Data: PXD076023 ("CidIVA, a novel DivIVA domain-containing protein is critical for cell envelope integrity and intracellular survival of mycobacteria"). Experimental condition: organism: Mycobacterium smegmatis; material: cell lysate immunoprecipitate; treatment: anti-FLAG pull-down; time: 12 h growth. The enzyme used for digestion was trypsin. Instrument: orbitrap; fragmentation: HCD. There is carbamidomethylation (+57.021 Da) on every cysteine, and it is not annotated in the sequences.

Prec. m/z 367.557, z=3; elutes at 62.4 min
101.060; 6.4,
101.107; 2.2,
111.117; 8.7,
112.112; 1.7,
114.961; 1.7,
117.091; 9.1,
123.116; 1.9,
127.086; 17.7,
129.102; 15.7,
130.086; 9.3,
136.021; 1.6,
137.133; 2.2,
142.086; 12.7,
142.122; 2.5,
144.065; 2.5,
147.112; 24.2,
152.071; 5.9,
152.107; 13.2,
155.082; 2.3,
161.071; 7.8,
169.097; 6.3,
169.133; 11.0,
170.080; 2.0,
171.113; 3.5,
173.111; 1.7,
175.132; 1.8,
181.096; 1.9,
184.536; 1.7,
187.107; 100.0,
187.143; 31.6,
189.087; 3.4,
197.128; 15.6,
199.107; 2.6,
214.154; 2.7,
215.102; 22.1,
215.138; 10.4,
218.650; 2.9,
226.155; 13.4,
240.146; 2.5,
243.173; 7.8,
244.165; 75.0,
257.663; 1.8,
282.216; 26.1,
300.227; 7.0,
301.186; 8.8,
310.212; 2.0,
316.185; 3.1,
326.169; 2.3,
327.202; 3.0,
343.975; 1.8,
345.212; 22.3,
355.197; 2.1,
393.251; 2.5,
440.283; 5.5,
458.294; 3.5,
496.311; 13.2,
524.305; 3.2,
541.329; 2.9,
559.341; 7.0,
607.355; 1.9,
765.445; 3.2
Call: DVLTITLTPK (firm, 99%)
Calculated mass: 1099.6489 Da
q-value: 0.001
Labelled peaks:
m/z 147.112: y1
m/z 244.165: y2
m/z 345.212: y3
m/z 173.111: y3(2+)
m/z 458.294: y4
m/z 559.341: y5
m/z 215.102: b2
m/z 129.102: y1-H2O
m/z 130.086: y1-NH3
m/z 226.155: y2-H2O
m/z 327.202: y3-H2O
m/z 440.283: y4-H2O
m/z 541.329: y5-H2O
m/z 524.305: b5-H2O
m/z 187.107: a2
m/z 171.113: internal TP-CO
m/z 181.096: internal TP-H2O
m/z 187.143: internal LT-CO
m/z 197.128: internal LT-H2O
m/z 199.107: internal TP
m/z 215.138: internal LT
m/z 316.185: internal TIT
m/z 101.107: imm K